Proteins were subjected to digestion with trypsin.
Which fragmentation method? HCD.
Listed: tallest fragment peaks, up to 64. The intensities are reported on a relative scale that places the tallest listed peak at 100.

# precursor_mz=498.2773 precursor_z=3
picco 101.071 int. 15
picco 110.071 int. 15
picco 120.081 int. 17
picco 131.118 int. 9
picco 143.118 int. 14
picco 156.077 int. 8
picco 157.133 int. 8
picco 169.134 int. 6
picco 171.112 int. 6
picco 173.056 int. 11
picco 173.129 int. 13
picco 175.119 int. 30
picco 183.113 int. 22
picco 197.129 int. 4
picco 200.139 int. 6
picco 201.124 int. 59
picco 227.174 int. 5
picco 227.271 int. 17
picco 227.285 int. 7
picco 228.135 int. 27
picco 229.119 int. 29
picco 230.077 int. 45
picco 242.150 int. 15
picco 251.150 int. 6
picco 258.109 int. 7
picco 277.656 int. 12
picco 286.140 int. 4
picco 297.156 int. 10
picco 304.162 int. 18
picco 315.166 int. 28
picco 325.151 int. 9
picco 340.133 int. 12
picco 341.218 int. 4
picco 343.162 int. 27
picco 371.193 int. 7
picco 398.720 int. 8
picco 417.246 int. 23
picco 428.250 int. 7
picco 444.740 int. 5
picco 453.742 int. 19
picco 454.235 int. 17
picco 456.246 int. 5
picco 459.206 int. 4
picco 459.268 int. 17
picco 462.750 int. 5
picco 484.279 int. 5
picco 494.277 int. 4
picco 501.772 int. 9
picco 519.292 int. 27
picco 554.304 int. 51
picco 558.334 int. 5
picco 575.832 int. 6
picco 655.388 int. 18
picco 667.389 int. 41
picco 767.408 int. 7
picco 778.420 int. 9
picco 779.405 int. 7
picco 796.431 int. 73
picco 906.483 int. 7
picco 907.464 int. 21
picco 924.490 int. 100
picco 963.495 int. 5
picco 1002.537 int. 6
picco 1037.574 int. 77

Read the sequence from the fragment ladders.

Charge 3+ and m/z 498.2773 put the neutral mass of the precursor at 1491.810 Da.

y series | from C-terminus | start H2O + H+ (19.018):
y1 175.119: +156.101 = R
y2 304.162: +129.043 = E
y3 417.246: +113.084 = L/I
y4 554.304: +137.058 = H
y5 667.389: +113.085 = L/I
y6 796.431: +129.042 = E
y7 924.490: +128.059 = Q
y8 1037.574: +113.084 = L/I
From the final y ion to the full peptide (MH+): 455.24 = a gap of unknown composition

b series (read from the N-terminus; start 1.007, a proton):
b2 229.119: +228.112 = perhaps D + L/I, or E + V, or M + P (order unknown)
b3 286.140: +57.021 = G
b4 343.162: +57.022 = G
b5 456.246: +113.084 = L/I

Putting the steps together: <gap 228.112>GGLLQELHLER. This is not a full sequence. L stands for leucine or isoleucine, which have the same mass.

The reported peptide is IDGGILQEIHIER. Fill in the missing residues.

228.112: ID, 228.111 by calculation
Total: 1491.805 Da calculated, 1491.810 Da from the precursor.

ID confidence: high
Matched peaks: y7+ at 924.490, y8+ at 1037.574, y6+ at 796.431, a2+ at 201.124, y4+ at 554.304, int(DGG) at 230.077, y5+ at 667.389, y1+ at 175.119, b2+ at 229.119, a4+ at 315.166, y8++ at 519.292, int(GGI) at 228.135, b4+ at 343.162, y3+ at 417.246, y7-NH3+ at 907.464, y7-H2O++ at 453.742, y2+ at 304.162, y7-NH3++ at 454.235, immonium Q at 101.071, immonium H at 110.071, int(LQ) at 242.150, int(GI-CO) at 143.118, y4++ at 277.656, int(DG) at 173.056, y6-H2O+ at 778.420, b4-H2O+ at 325.151, y6++ at 398.720, y6-NH3+ at 779.405, a5+ at 428.250, y7-H2O+ at 906.483, int(QE) at 258.109, int(LQE) at 371.193, y9++ at 575.832, int(IH) at 251.150, int(GI) at 171.112, y7++ at 462.750, b5+ at 456.246, int(ILQE) at 484.279, int(IL) at 227.174, int(GGIL) at 341.218, b3+ at 286.140